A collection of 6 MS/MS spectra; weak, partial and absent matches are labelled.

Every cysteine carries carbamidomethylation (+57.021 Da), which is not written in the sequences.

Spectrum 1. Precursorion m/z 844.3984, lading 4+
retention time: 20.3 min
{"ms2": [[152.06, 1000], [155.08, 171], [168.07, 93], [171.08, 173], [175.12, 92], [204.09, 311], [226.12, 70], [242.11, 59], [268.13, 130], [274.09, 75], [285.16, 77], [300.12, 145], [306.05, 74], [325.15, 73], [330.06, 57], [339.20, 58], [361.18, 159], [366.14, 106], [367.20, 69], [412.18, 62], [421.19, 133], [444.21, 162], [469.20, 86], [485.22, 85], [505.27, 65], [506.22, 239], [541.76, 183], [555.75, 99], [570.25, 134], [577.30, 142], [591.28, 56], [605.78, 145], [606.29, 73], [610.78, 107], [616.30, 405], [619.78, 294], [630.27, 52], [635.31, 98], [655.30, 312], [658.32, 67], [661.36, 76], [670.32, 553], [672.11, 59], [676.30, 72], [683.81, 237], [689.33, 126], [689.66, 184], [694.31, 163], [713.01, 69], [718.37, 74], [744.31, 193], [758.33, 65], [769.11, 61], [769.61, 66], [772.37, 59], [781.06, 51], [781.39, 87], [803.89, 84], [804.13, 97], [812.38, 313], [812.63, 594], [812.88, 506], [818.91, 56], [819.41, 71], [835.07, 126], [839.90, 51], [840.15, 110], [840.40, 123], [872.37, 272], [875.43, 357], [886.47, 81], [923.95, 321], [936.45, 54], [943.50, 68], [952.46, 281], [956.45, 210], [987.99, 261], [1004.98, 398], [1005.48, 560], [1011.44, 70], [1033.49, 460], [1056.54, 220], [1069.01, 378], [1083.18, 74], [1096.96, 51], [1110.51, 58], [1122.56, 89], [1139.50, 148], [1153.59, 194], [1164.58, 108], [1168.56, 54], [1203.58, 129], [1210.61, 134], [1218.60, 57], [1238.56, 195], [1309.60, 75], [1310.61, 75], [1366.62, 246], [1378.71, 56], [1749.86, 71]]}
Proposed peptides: none found
Precursor neutral mass: 3373.564 Da

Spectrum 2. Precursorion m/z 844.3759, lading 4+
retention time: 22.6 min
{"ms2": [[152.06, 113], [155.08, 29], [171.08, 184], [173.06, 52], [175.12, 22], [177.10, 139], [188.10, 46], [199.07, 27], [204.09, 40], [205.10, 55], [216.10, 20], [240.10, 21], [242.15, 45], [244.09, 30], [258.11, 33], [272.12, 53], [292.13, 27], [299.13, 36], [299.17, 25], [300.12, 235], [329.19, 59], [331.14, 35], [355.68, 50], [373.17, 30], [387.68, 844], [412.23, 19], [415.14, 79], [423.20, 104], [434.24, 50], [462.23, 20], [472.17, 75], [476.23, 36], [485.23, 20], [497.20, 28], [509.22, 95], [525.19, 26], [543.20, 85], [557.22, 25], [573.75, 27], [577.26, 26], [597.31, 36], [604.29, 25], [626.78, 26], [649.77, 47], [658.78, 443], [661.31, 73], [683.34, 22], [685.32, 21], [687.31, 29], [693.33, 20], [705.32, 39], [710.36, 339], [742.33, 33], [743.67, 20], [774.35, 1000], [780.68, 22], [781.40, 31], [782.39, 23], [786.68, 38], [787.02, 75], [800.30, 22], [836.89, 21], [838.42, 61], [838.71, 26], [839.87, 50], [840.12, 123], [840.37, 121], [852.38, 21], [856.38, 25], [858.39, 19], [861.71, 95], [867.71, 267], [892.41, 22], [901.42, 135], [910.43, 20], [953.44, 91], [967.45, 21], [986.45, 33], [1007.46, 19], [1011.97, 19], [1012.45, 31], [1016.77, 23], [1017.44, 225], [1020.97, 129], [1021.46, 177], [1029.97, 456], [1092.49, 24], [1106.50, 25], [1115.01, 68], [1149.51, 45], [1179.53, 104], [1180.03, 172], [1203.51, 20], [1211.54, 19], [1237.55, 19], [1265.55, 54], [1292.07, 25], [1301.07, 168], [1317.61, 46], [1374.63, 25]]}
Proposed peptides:
1. GFSGLDGAKGDAGPAGPKGEPGS[+79.9663]PGEN[+0.9840]GAPGQM[+15.9949]GPR (0.50)
2. GFSGLDGAKGDAGPAGPKGEPGS[+79.9663]PGENGAPGQM[+15.9949]GPR isolated at M+1 (0.35)
The extra dalton could be deamidation or an isotope peak.
Precursor neutral mass: 3373.474 Da
Ion assignments (best match): a2 (177.10); p-17^4 (840.12); p-17^4 iso1 (840.37); y6 (661.31); y3 (329.19); b2 (205.10); p-18^4 (839.87); a5 (434.24); b8 (705.32); y6-64 (597.31); y4 (476.23); b4-18 (331.14); b8-18 (687.31); b3 (292.13); b6 (577.26); y5 (604.29); y1 (175.12); b5 (462.23); y4-64 (412.23)

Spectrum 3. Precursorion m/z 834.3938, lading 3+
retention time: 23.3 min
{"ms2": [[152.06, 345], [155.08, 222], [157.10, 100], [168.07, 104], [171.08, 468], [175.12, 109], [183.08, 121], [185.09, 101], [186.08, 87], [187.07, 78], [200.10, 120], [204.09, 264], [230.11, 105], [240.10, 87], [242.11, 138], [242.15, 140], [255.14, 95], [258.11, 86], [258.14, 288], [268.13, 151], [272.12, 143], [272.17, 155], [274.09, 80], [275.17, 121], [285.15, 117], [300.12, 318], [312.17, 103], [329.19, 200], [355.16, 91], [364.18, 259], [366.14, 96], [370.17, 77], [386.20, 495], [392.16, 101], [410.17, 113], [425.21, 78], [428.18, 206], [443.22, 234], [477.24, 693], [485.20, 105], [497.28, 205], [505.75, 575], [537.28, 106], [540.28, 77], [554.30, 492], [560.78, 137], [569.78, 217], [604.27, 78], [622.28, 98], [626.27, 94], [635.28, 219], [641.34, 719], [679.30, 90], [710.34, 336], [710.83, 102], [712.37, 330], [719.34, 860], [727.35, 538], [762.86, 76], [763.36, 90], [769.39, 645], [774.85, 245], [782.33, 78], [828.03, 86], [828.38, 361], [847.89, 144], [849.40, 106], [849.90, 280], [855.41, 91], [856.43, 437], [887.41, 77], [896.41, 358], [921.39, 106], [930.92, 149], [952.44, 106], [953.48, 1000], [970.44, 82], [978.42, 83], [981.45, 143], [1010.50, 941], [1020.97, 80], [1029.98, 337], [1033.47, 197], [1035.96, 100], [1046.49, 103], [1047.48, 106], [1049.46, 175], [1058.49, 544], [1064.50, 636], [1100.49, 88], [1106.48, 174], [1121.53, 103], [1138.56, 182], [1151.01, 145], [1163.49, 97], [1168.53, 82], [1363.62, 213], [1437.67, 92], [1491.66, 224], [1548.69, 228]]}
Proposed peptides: unknown
Precursor neutral mass: 2500.160 Da

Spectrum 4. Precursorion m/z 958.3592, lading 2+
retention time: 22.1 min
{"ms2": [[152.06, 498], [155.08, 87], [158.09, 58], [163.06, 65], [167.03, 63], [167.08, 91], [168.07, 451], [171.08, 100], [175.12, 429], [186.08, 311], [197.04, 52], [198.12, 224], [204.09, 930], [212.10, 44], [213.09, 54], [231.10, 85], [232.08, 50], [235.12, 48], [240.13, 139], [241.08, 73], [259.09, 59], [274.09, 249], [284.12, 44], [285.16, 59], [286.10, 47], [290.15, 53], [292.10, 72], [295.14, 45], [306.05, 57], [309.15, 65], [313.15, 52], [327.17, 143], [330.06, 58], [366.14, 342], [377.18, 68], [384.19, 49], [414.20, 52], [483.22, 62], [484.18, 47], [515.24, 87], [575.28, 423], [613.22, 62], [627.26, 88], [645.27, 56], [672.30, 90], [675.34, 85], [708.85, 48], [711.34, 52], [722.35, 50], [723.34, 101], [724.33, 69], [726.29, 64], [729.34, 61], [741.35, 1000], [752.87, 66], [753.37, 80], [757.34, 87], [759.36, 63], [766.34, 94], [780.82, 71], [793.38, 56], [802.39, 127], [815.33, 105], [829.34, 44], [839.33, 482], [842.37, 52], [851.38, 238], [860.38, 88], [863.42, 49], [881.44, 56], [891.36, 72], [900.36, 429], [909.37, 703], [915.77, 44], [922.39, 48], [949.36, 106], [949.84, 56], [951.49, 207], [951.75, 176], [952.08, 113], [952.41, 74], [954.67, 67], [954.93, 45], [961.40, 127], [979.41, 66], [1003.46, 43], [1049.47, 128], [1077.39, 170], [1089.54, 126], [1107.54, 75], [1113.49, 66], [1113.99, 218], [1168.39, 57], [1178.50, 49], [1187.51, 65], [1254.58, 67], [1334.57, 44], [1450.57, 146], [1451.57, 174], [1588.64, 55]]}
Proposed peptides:
1. TSS[+79.9663]KESS[+79.9663]PIPS[+79.9663]PTSDR (0.35)
2. TSS[+79.9663]KES[+79.9663]SPIPS[+79.9663]PTSDR (0.30)
3. TS[+79.9663]SKES[+79.9663]SPIPS[+79.9663]PTSDR (0.10)
4. TS[+79.9663]SKESS[+79.9663]PIPS[+79.9663]PTSDR (0.10)
5. something unlisted (0.15)
Positional isomers that this scan does not fully resolve.
Precursor neutral mass: 1914.704 Da
Ion assignments (best match): y7-98 (741.35); p-98^2 (909.37); y7 (839.33); y1 (175.12); y5 (575.28); y9-98 (951.49); b9 (1077.39); y9 (1049.47); p-18^2 (949.36); y14-98^2 (815.33); b2-18 (171.08); b5-98 (515.24); y8 (952.41); y13^2 (780.82); y3 (377.18); b9-98 (979.41); b5 (613.22); y1-17 (158.09); p-17^2 (949.84); y2 (290.15); b4 (484.18)

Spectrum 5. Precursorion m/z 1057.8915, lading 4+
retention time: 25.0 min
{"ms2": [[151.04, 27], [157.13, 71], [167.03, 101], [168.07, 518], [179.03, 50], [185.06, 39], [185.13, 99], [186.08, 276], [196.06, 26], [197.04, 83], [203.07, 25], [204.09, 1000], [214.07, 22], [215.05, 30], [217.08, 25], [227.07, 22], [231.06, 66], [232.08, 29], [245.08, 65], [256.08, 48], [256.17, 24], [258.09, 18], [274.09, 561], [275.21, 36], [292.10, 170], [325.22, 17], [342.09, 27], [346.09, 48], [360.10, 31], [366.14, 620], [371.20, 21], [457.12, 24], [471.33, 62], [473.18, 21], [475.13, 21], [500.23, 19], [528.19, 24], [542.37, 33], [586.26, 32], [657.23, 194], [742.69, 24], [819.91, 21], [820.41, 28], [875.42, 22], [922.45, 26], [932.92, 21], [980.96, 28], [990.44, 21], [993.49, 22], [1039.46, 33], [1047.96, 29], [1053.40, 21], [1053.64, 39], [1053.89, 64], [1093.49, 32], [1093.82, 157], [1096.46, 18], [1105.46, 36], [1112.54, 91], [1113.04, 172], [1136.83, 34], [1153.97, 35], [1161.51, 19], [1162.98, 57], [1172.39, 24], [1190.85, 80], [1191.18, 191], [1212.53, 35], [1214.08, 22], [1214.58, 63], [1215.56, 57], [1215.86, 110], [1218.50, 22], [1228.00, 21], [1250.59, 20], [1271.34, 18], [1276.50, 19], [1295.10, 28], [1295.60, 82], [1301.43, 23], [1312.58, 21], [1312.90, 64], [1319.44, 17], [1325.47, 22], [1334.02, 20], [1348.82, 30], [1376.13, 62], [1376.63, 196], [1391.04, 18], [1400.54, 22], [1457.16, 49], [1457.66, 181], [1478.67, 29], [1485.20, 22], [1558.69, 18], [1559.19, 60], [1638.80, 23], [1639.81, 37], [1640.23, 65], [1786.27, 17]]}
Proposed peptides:
1. LAADEDDDDDDEEDDDE[-18.0106]DDDDDDFDDEEAEEKAPVKK (0.30)
2. something unlisted (0.70)
Precursor neutral mass: 4227.537 Da
Ion assignments: b2 (185.13); a2 (157.13); p-17^4 iso1 (1053.89); y4 (471.33); y20^2 (1162.98); p-17^4 (1053.64); y19^2 (1105.46); y2 (275.21); y20-18^2 (1153.97); y5 (542.37); y35^3 (1348.82); y18^2 (1047.96); b11-18 (1172.39); b3 (256.17); b12-18 (1301.43); y21^2 (1218.50); y15^2 (875.42); b4 (371.20); y16^2 (932.92); y17^2 (990.44); p-18^4 (1053.40); b5 (500.23); y19-18^2 (1096.46); y24^2 (1391.04); b12 (1319.44)

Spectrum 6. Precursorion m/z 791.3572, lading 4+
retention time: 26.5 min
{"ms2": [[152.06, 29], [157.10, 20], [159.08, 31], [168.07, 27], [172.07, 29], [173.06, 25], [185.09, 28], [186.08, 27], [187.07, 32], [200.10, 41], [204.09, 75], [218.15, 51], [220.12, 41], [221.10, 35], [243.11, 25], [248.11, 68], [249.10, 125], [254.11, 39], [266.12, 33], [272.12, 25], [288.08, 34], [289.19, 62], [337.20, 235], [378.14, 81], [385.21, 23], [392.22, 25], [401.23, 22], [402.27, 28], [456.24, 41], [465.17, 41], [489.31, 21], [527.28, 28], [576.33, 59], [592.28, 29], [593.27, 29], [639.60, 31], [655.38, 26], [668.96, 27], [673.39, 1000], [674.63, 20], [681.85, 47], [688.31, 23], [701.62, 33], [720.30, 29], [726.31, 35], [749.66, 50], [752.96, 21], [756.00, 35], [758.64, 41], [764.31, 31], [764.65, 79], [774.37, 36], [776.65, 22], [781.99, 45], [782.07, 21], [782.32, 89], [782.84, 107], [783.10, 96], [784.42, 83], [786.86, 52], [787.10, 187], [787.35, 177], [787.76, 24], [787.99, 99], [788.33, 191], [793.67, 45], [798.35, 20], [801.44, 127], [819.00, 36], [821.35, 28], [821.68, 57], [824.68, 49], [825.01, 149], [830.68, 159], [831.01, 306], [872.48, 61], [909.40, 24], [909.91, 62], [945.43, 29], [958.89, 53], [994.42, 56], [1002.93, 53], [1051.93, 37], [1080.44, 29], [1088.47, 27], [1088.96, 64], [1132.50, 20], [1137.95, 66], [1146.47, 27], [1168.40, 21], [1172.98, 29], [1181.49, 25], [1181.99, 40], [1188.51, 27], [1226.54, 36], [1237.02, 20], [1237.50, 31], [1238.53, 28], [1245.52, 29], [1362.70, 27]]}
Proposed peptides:
1. QHESKPDEWRLS[+79.9663]SSADAN[+0.9840]GNAQPSSLAAK (0.80)
2. QHESKPDEWRLS[+79.9663]SSADANGN[+0.9840]AQPSSLAAK (0.10)
Precursor neutral mass: 3161.400 Da
Ion assignments (best match): y7 (673.39); b22^3 iso1 (831.01); y7^2 (337.20); b21^3 iso1 (788.33); p-17^4 (787.10); b12^2 (787.35); b22^3 (830.68); y8 (801.44); b2-17 (249.10); b21^3 (787.99); y8-17 (784.42); b3-17 (378.14); b20^3 iso1 (764.65); b2-18 (248.11); y3 (289.19); y9 (872.48); y6 (576.33); b17-17^2 (994.42); b17^2 (1002.93); b16-17^2 (958.89); p-18^4 (786.86); y2 (218.15); internal PSSLA (456.24); b4-17 (465.17); internal AQ (200.10); b21^2 iso1 (1181.99); internal PSS-18 (254.11); b18-17^2 (1051.93); b2 (266.12); internal AD (187.07); b20^3 (764.31); internal SA (159.08); b19-17^2 (1080.44); internal GN (172.07); b5-17 (593.27); b21-17^2 (1172.98); b5-18 (592.28); b22^2 (1245.52); internal PS (185.09); internal PSSLAA (527.28); y4 (402.27); b17^3 (668.96); y7-18 (655.38); internal N[+0.9840]G (173.06); y8-18^2 (392.22); b21^2 (1181.49); internal GNA (243.11); internal PSS (272.12); internal PSSL (385.21); y8^2 (401.23); y5 (489.31); internal PS-28 (157.10); b21-98^2 (1132.50)

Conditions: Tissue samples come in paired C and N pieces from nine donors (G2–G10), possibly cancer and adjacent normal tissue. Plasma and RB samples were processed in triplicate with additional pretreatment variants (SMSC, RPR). Digestion was done with trypsin. Peptide fragmentation: HCD.